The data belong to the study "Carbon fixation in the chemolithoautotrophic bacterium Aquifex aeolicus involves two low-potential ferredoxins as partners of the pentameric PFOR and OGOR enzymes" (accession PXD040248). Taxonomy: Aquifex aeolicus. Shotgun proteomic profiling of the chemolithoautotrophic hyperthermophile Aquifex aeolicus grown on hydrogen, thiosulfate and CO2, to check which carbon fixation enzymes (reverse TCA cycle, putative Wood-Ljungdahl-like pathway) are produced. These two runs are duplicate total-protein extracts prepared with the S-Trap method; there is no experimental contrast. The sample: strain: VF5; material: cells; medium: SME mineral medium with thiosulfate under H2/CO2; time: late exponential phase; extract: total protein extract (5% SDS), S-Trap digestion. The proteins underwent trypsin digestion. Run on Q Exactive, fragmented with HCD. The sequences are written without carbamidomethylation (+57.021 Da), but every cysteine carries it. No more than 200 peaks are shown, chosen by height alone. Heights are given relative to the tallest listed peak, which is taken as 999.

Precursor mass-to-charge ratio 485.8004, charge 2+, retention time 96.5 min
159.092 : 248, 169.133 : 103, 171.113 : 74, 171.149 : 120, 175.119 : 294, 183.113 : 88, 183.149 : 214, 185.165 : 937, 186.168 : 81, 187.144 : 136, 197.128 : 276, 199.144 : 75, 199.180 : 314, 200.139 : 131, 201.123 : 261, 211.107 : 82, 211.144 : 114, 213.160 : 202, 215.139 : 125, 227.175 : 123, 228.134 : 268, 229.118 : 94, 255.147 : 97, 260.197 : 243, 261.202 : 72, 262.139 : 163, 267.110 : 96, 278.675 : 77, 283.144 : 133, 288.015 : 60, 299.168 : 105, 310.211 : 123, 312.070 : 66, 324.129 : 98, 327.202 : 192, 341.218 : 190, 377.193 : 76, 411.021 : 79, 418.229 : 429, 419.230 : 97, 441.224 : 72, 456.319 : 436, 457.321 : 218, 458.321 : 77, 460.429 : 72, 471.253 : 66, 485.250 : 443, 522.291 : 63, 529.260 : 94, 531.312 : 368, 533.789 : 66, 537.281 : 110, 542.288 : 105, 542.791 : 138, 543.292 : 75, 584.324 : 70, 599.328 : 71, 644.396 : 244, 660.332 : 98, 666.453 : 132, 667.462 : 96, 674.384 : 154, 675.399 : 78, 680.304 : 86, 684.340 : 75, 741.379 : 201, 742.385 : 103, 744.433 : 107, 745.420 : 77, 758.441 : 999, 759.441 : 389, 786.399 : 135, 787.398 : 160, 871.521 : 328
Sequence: VLNLLGVDK, 99%
Chemical formula: C44H79N11O13 | Monoisotopic mass: 969.5859 Da | Bonds covered: 6 of 8 | Protein: Bifunctional phosphoglucose/phosphomannose isomerase (aq_750, O66954) | Location: 142-150 | Precursor neutral mass: 969.586 Da
Peak labels: a2 (185.165) | a2 isotope (186.168) | b2 (213.160) | y2 (262.139) | b3 (327.202) | LNL internal (341.218) | y4 (418.229) | y4 isotope (419.230) | y5 (531.312) | y6 (644.396) | y7 (758.441) | y7 isotope (759.441) | y8 (871.521)
Likely interfering peptide: LKDNLSDPIPVLK, charge 3, m/z 484.62; its peaks: y2 (260.197) | y4 (456.319) | b4 (471.253) | y6 (666.453) | b7 (786.399)